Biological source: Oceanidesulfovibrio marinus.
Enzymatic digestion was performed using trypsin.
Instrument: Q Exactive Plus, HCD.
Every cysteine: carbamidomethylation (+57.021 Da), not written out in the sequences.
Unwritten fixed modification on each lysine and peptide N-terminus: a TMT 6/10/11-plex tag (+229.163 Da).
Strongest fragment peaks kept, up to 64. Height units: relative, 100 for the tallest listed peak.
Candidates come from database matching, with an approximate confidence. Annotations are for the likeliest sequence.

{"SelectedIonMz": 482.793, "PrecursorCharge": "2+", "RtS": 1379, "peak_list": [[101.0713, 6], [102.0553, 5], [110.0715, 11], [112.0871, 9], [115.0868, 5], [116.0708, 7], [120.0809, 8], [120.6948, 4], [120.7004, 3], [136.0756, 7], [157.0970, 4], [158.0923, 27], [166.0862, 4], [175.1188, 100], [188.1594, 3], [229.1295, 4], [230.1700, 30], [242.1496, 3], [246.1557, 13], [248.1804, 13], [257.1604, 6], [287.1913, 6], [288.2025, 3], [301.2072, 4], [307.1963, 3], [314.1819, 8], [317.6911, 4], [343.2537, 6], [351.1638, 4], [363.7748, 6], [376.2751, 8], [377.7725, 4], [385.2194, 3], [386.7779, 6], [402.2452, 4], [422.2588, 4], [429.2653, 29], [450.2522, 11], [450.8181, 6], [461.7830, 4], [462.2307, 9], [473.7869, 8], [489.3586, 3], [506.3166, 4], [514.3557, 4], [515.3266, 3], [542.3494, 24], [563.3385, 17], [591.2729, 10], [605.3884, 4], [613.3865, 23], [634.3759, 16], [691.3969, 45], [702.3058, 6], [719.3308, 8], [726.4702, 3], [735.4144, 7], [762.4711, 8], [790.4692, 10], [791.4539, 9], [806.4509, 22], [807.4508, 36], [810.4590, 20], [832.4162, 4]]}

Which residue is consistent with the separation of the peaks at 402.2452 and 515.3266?
Delta = 113.0814; match: leucine or isoleucine (L/I) (residue mass 113.0841).

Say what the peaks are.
{"y(1) +R": 175.12, "y(4) +AGV": 402.25, "y(5) +L": 515.33, "b(1) +G": 287.19, "b(2) +Y": 450.25, "b(3) +L": 563.34, "b(4) +A": 634.38, "b(5) +G": 691.40, "b(6) +V": 790.47, "y(1)-NH3": 158.09, "y(2)-NH3": 257.16, "y(3)-NH3": 314.18, "y(4)-NH3": 385.22, "a(2)": 422.26, "a(6)": 762.47, "precursor-H2O++": 473.79, "int. LAG": 242.15, "imm R-NH3": 112.09, "imm Y": 136.08, "tag ion": 230.17}

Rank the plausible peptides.
GYLAGVR
Assignment confidence: 0.99